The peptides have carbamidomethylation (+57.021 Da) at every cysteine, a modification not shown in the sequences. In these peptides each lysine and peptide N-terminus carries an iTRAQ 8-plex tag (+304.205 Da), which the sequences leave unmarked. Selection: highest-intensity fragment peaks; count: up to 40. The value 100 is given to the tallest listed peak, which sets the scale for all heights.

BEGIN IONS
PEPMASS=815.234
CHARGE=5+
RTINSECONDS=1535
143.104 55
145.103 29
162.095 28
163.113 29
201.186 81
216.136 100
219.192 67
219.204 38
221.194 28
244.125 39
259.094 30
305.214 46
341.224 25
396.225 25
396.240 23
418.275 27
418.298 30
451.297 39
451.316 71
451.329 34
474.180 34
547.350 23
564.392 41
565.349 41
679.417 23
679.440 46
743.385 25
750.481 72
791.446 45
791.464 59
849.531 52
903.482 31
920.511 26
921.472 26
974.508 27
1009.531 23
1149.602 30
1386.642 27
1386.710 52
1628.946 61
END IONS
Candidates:
* LSEN(deam)ATAAASIEVENKPSETSAIASAEPENK | about even, 55%
Measured neutral mass: 4071.134 Da
Fragment ions: 451.316: y1; 791.464: y4; 396.225: y4++; 920.511: y5; 1149.602: y8; 418.298: b1; 921.472: b6; 547.350: y2-H2O; 903.482: b6-H2O; 974.508: b7-H2O; 305.214: intact tag

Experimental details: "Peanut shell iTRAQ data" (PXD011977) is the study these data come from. Organism of origin: Arachis hypogaea. Conditions of this sample: run type: fraction series; material: shell; extract: high-pH reversed-phase peptide fraction; itraq channels: mixed treatment conditions. Protease used: trypsin. The data come from TripleTOF 5600.